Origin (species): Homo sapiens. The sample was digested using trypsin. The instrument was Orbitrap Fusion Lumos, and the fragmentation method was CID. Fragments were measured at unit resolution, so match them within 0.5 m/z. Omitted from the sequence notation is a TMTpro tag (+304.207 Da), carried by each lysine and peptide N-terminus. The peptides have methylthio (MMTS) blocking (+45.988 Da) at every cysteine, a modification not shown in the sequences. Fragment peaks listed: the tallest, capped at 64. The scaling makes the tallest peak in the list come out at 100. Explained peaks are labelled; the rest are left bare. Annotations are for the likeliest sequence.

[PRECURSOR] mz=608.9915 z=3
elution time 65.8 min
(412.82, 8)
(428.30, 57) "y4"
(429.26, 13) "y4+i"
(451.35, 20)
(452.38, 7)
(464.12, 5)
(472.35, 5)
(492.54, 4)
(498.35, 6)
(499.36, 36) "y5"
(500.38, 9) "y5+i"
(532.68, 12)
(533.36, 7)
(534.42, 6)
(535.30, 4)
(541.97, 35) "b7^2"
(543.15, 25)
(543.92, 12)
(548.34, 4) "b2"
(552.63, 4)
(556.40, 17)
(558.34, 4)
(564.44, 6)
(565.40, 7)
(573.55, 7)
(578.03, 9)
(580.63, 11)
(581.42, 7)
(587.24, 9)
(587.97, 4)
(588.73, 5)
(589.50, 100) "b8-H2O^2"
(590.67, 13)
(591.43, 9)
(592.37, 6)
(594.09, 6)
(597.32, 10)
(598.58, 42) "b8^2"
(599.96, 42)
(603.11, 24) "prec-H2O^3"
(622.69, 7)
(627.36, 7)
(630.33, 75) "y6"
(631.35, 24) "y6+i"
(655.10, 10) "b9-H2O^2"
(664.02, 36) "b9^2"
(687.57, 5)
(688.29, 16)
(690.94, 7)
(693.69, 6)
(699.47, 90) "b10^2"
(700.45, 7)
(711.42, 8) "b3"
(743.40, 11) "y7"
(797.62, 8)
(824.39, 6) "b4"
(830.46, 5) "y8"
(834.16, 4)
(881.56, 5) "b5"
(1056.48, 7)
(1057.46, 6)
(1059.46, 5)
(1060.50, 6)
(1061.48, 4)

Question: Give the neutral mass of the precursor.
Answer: Using (m/z − 1.00728) × 3, the mass is 1823.953 Da.

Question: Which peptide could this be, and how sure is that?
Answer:
  ENYLGNSLMAPVGR [confident, 99%]